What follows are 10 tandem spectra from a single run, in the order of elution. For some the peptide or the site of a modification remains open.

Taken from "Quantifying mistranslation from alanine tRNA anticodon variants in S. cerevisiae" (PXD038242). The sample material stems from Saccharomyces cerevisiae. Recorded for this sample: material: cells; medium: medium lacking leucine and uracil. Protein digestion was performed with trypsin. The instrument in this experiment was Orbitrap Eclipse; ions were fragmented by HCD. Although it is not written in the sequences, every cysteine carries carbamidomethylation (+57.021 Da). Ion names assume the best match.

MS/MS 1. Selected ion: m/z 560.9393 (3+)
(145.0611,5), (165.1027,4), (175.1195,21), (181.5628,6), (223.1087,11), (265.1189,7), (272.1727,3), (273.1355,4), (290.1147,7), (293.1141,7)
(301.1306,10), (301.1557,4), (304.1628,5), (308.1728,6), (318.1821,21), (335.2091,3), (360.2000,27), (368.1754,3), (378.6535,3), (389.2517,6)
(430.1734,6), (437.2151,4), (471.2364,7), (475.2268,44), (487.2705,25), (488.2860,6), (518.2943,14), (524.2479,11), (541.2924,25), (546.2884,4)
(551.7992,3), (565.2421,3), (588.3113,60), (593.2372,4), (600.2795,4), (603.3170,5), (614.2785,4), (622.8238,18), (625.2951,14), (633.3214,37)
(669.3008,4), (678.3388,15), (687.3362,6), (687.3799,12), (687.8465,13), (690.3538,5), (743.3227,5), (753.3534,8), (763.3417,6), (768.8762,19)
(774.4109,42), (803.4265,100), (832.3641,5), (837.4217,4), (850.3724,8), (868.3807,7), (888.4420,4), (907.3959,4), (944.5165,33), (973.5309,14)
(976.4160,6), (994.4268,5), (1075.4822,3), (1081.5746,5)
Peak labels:
175.1195: y1
360.2000: y3
475.2268: y4
588.3113: y5
687.3799: y6
774.4109: y7
944.5165: y8
1081.5746: y9
541.2924: y9++
622.8238: y10++
768.8762: y12++
145.0611: b2
907.3959: b7
994.4268: b8
678.3388: y11-H2O++
290.1147: b3-H2O
976.4160: b8-H2O
1075.4822: b9-H2O
265.1189: internal YE-CO
273.1355: internal YH-CO
293.1141: internal YE
301.1306: internal YH
308.1728: internal HK(+42.01)
430.1734: internal EYH
471.2364: internal YHK(+42.01)
593.2372: internal YEYH
600.2795: internal EYHK(+42.01)
Rank 1: GSYEYHK(+42.01)SVIDNAR
P(correct): 0.99

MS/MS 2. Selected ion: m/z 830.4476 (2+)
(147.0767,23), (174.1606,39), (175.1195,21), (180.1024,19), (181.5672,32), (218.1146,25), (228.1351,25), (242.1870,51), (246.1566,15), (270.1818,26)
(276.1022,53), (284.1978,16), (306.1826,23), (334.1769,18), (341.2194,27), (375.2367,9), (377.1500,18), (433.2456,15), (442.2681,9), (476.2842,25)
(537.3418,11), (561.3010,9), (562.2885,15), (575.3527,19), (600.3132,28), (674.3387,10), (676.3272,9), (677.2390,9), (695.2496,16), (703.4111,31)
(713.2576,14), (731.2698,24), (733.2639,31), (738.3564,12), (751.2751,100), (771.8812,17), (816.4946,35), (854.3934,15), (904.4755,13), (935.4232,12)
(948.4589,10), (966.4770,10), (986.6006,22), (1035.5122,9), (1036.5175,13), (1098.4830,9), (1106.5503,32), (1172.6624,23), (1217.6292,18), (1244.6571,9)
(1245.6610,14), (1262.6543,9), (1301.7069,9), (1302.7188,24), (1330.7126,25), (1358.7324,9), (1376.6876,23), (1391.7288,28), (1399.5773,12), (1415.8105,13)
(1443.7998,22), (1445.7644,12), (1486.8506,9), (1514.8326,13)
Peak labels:
175.1195: y1
904.4755: y7
1035.5122: y8
1106.5503: y9
1262.6543: y11
1376.6876: y12
284.1978: b2
Rank 1: LK(+42.01)NGVAMSK(+42.01)EELTR
P(correct): 0.40

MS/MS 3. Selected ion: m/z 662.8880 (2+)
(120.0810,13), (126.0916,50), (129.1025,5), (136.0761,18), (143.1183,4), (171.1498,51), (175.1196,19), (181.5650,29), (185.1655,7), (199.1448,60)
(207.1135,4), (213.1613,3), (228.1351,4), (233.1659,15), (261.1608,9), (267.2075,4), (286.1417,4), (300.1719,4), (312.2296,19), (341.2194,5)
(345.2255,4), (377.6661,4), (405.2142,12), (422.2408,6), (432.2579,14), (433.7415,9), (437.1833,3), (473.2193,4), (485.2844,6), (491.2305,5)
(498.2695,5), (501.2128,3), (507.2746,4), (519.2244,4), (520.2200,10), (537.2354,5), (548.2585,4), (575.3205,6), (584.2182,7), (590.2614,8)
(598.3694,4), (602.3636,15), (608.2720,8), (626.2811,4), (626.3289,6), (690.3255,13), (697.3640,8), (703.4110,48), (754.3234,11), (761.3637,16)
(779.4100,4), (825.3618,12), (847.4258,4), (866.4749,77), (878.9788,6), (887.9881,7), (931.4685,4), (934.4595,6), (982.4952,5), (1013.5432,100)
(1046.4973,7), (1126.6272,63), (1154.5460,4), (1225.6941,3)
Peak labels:
175.1196: y1
345.2255: y2
432.2579: y3
602.3636: y4
703.4110: y5
866.4749: y6
433.7415: y6++
1013.5432: y7
507.2746: y7++
1126.6272: y8
1225.6941: y9
199.1448: b2
312.2296: b3
498.2695: y7-H2O++
171.1498: a2
185.1655: internal VI-CO
213.1613: internal VI
233.1659: internal IF-CO
261.1608: internal IF
120.0810: imm(F)
126.0916: imm(K(ac)-NH3)
136.0761: imm(Y)
143.1183: imm(K(ac))
Rank 1: VVIFYTK(+42.01)SK(+42.01)R
P(correct): 0.90

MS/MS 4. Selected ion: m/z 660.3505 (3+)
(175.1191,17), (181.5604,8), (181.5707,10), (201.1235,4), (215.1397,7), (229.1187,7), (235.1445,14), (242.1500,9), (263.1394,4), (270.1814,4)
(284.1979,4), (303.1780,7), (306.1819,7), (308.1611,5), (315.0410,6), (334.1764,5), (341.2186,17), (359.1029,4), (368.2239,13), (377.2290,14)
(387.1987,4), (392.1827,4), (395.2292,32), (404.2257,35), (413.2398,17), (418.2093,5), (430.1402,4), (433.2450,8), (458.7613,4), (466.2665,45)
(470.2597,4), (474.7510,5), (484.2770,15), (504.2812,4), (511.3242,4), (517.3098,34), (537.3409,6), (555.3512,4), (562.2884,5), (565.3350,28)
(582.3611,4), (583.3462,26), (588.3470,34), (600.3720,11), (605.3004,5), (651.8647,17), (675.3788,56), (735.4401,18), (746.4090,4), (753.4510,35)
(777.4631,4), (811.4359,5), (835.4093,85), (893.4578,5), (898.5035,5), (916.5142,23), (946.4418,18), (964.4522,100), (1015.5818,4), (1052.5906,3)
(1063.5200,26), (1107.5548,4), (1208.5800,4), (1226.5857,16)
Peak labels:
175.1191: y1
303.1780: y2
404.2257: y3
517.3098: y4
588.3470: y5
675.3788: y6
835.4093: y7
418.2093: y7++
964.4522: y8
1063.5200: y9
1226.5857: y10
413.2398: b3
484.2770: b4
583.3462: b5
753.4510: b6
377.2290: b6++
916.5142: b7
458.7613: b7++
1015.5818: b8
387.1987: y3-NH3
946.4418: y8-H2O
1208.5800: y10-H2O
395.2292: b3-H2O
466.2665: b4-H2O
565.3350: b5-H2O
735.4401: b6-H2O
368.2239: b6-H2O++
898.5035: b7-H2O
215.1397: a2
555.3512: a5
201.1235: internal VE-CO
229.1187: internal VE
235.1445: internal YV-CO
242.1500: internal K(+42.01)A
263.1394: internal YV
270.1814: internal VK(+42.01)
284.1979: internal LK(+42.01)
306.1819: internal K(+42.01)Y-CO
334.1764: internal K(+42.01)Y
341.2186: internal K(+42.01)AV
392.1827: internal YVE
433.2450: internal VK(+42.01)Y
504.2812: internal AVK(+42.01)Y
511.3242: internal K(+42.01)AVK(+42.01)
562.2884: internal K(+42.01)YVE
Rank 1: ELK(+42.01)AVK(+42.01)YVECSALTQR
P(correct): 0.70

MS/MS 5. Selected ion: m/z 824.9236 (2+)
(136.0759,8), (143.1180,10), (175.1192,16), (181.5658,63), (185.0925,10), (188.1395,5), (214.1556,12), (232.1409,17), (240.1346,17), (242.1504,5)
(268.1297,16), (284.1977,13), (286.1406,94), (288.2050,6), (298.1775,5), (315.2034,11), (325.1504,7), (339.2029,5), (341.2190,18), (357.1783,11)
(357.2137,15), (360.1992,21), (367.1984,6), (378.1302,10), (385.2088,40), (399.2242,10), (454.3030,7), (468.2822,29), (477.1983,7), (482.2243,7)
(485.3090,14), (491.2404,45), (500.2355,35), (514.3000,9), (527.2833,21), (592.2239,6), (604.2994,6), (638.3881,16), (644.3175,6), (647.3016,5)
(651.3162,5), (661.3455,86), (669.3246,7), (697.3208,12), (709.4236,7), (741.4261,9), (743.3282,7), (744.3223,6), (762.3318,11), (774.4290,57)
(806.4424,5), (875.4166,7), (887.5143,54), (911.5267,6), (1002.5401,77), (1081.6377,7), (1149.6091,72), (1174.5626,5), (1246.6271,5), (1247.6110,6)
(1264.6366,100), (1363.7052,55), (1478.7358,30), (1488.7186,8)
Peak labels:
175.1192: y1
232.1409: y2
360.1992: y3
491.2404: y4
661.3455: y5
774.4290: y6
887.5143: y7
1002.5401: y8
1149.6091: y9
1264.6366: y10
1363.7052: y11
1478.7358: y12
286.1406: b2
385.2088: b3
500.2355: b4
647.3016: b5
762.3318: b6
875.4166: b7
644.3175: y5-NH3
1246.6271: y10-H2O
1247.6110: y10-NH3
268.1297: b2-H2O
367.1984: b3-H2O
482.2243: b4-H2O
744.3223: b6-H2O
143.1180: a1
357.2137: a3
284.1977: internal IK(+42.01)
378.1302: internal DFD
477.1983: internal DVDF
Rank 1: K(+42.01)DVDFDLIK(+42.01)MQGR
P(correct): 0.85
Close rivals: (+42.01)-KDVDFDLIK(+42.01)MQGR 0.05

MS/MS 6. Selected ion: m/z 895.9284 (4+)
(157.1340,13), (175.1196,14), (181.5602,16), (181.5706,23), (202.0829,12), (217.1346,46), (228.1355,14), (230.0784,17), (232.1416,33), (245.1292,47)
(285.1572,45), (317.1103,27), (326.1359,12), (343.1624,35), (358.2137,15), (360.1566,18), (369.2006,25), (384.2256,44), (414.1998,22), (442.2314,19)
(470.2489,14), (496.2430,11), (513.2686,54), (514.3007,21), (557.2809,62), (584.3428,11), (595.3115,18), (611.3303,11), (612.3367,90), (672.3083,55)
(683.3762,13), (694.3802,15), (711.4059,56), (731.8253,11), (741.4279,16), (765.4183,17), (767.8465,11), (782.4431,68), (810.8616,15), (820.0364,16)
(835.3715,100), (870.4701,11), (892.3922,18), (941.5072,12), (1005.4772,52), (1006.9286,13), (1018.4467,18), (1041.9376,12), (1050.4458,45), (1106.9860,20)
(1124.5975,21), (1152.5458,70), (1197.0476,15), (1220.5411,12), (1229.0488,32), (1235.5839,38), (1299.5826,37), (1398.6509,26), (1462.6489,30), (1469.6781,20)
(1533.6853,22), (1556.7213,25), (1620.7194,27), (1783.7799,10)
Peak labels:
175.1196: y1
232.1416: y2
369.2006: y3
470.2489: y4
557.2809: y5
672.3083: y6
835.3715: y7
1005.4772: y8
1152.5458: y9
1299.5826: y10
1462.6489: y11
731.8253: y11++
1533.6853: y12
1620.7194: y13
810.8616: y13++
1783.7799: y14
892.3922: y14++
1006.9286: y16++
1050.4458: y17++
1106.9860: y18++
1229.0488: y20++
285.1572: b2
384.2256: b3
513.2686: b4
612.3367: b5
711.4059: b6
782.4431: b7
1124.5975: b10
611.3303: b11++
1235.5839: y10-CH4SO
1398.6509: y11-CH4SO
1469.6781: y12-CH4SO
1556.7213: y13-CH4SO
1018.4467: y17-CH4SO++
1041.9376: y17-NH3++
1197.0476: y20-CH4SO++
1220.5411: y20-NH3++
496.2430: b4-NH3
595.3115: b5-NH3
694.3802: b6-NH3
765.4183: b7-NH3
584.3428: a5
202.0829: internal SN
217.1346: internal PF-CO
228.1355: internal LN
230.0784: internal ND
245.1292: internal PF
317.1103: internal SND
343.1624: internal NVE
358.2137: internal PFI
360.1566: internal DPF
414.1998: internal ALND
442.2314: internal NVEV
Rank 1: K(+42.01)NVEVVALNDPFISNDYSAYM(+15.99)FK(+42.01)YDSTHGR
P(correct): 0.85

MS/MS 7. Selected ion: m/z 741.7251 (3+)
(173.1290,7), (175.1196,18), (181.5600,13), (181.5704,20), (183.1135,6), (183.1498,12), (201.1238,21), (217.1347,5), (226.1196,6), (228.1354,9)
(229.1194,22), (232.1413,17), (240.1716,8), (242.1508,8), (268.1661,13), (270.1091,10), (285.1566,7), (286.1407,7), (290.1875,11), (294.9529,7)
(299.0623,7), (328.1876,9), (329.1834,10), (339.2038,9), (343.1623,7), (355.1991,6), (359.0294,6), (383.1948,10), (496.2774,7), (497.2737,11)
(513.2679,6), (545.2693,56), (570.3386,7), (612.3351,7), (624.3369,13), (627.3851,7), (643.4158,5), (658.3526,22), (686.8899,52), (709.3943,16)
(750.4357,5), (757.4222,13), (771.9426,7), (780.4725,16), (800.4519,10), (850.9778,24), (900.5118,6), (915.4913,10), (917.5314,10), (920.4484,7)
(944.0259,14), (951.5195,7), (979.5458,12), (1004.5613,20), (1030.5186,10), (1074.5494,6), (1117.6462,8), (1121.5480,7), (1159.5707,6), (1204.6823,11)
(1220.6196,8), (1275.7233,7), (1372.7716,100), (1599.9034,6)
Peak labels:
175.1196: y1
232.1413: y2
545.2693: y5
658.3526: y6
757.4222: y7
915.4913: y9
1030.5186: y10
1159.5707: y11
229.1194: b2
328.1876: b3
951.5195: b9
201.1238: a2
270.1091: internal PGD
286.1407: internal GDI
383.1948: internal PGDI
496.2774: internal PGDIL
624.3369: internal PGDILQ
Rank 1: EVVPGDILQLEDGTVIPTDGR
P(correct): 0.99

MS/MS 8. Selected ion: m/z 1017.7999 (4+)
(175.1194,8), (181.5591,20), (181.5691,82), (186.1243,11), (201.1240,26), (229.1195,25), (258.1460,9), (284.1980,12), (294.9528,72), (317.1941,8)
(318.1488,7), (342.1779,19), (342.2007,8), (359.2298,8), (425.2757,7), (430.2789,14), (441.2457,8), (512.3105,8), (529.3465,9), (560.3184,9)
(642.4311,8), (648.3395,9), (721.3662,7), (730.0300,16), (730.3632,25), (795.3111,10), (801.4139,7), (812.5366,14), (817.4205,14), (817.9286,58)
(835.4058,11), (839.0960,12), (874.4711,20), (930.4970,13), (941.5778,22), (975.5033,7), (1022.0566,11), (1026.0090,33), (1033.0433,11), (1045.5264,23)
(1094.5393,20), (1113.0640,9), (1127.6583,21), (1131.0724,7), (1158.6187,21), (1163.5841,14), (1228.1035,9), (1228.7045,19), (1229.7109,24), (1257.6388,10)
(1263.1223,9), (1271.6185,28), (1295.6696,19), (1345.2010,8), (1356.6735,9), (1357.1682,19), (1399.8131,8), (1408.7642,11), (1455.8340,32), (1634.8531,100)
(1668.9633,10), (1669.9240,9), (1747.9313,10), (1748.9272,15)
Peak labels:
175.1194: y1
317.1941: y3
430.2789: y4
529.3465: y5
642.4311: y6
812.5366: y7
941.5778: y8
1127.6583: y9
1228.7045: y10
1455.8340: y12
342.1779: b3
441.2457: b4
835.4058: b7
1026.0090: b18++
1094.5393: b19++
730.0300: b19+++
1257.6388: b22++
186.1243: a2
284.1980: internal VLA
512.3105: internal EK(+42.01)LV
730.3632: b19+++ isotope
1229.7109: y10 isotope
Rank 1: NVQVHQEPYVFNARPDGVHVINVGK(+42.01)TWEK(+42.01)LVLAAR
P(correct): 0.90

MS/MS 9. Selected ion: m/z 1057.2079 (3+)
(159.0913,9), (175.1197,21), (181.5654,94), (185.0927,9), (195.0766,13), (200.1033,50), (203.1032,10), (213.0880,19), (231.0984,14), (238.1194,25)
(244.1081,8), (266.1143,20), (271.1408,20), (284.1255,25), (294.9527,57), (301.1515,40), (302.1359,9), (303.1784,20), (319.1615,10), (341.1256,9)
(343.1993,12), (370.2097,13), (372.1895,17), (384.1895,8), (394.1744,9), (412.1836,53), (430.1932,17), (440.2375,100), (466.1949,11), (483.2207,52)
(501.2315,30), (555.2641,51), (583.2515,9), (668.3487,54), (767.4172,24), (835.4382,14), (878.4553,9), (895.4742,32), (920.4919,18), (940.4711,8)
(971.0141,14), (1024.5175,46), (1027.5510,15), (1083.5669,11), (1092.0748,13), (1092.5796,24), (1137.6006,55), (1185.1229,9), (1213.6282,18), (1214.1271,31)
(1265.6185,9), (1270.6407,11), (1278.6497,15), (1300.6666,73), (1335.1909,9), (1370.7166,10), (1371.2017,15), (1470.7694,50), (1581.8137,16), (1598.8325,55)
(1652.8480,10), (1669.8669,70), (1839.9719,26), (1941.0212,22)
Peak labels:
175.1197: y1
303.1784: y2
440.2375: y3
555.2641: y4
668.3487: y5
767.4172: y6
895.4742: y7
1024.5175: y8
1137.6006: y9
1300.6666: y10
1278.6497: y20++
1335.1909: y21++
1370.7166: y22++
231.0984: b2
302.1359: b3
430.1932: b4
501.2315: b5
878.4553: y7-NH3
213.0880: b2-H2O
284.1255: b3-H2O
412.1836: b4-H2O
483.2207: b5-H2O
203.1032: a2
200.1033: internal AQ
244.1081: internal GW
271.1408: internal AQA
301.1515: internal TAQ
372.1895: internal TAQA
159.0913: imm(W)
Rank 1: ETAQAINGWELTKAQK(+100.02)YLEQVLDHQR
P(correct): 0.65
Close rivals: ETAQAINGWELTK(+100.02)AQKYLEQVLDHQR 0.20

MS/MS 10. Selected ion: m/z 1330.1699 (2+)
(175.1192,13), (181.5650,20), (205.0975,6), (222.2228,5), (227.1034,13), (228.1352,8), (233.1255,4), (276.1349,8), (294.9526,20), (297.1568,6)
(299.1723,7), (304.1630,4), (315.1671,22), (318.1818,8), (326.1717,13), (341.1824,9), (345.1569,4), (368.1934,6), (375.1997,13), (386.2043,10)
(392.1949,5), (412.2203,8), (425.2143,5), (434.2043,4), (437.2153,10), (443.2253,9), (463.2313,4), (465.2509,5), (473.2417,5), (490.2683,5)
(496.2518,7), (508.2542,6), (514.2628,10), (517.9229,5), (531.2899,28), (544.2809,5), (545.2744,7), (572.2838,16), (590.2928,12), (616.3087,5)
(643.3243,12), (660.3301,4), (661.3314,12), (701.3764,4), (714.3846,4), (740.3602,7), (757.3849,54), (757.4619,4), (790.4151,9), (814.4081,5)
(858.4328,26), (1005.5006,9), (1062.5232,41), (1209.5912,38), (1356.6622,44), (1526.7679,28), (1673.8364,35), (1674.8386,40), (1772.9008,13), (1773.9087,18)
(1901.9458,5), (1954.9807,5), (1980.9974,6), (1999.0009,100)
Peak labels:
175.1192: y1
304.1630: y2
375.1997: y3
531.2899: y5
660.3301: y6
757.3849: y7
858.4328: y8
1005.5006: y9
1062.5232: y10
1209.5912: y11
1356.6622: y12
1526.7679: y13
1673.8364: y14
1772.9008: y15
1901.9458: y16
1999.0009: y17
205.0975: b2
276.1349: b3
590.2928: b6
661.3314: b7
514.2628: y5-NH3
1980.9974: y17-H2O
345.1569: b4-H2O
572.2838: b6-H2O
643.3243: b7-H2O
227.1034: internal PE
228.1352: internal GK(+42.01)
297.1568: internal SGK(+42.01)-H2O
299.1723: internal GK(+42.01)A
315.1671: internal SGK(+42.01)
318.1818: internal FK(+42.01)
326.1717: internal PEV
386.2043: internal ASGK(+42.01)
465.2509: internal FK(+42.01)F
473.2417: internal PEVF
790.4151: internal PEVFK(+42.01)F
1674.8386: y14 isotope
1773.9087: y15 isotope
Rank 1: FGASGK(+42.01)APEVFK(+42.01)FFGFTPEGVAER
P(correct): 0.90